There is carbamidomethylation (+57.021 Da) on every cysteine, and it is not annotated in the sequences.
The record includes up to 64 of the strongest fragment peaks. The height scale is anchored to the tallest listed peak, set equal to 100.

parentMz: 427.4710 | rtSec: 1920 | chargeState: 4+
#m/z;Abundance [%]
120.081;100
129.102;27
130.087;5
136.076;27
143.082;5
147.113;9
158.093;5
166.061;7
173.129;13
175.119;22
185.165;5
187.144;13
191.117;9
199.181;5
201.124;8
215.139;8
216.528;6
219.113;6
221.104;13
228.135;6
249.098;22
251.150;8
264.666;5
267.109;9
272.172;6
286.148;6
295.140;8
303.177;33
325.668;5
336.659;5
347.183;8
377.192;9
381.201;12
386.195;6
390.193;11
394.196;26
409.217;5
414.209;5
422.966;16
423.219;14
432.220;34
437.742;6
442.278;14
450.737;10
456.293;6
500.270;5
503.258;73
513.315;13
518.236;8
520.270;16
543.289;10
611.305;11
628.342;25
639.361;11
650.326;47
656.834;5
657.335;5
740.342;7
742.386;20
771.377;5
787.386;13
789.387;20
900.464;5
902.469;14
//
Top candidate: EHKPDTVIHFAEQR
How sure: firm
Modified residues: none | Theoretical neutral mass: 1705.8536 Da | Mass error: +0.7 ppm | Intensity explained: 63% | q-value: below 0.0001 | Protein: UDP-sulfoquinovose synthase, plastid (Esi_0076_0039, D8LSQ1) | Protein positions: 178-191 | Taxon: Ectocarpus siliculosus | Neutral mass: 1705.855 Da | Residues the ladder does not order: E1-H2, P4-T6
Interpreted peaks: F immonium at 120.081, y4 at 503.258, y5 at 650.326, y3 at 432.220, y2 at 303.177, y6(2+) at 394.196, y1 at 175.119, b2-H2O at 249.098, b7-H2O at 789.387, p-H2O(4+) at 422.966, b9-H2O(2+) at 520.270, b8-H2O at 902.469, p-NH3(4+) at 423.219, y6 at 787.386, internal TV-CO at 173.129, y7(2+) at 450.737, internal FA-CO at 191.117, b3-H2O at 377.192, b2 at 267.109, internal TV at 201.124, b5-H2O(2+) at 295.140, internal IH at 251.150, y2-NH3 at 286.148, internal FA at 219.113, y7 at 900.464, y8(2+) at 500.270, y3-H2O at 414.209, y1-NH3 at 158.093, y11(2+)+i at 657.335, y11(2+) at 656.834, y5(2+) at 325.668

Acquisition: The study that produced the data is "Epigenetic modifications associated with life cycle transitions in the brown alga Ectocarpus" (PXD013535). Sampled organism(s): Ectocarpus siliculosus. Sample conditions: strain: Ec32; material: histones from isolated nuclei; extract: acid-extracted histones, SDS-PAGE gel band, protease digest. Cleavage enzyme: trypsin. Tandem mass spectra were obtained on Q Exactive HF-X by means of HCD fragmentation.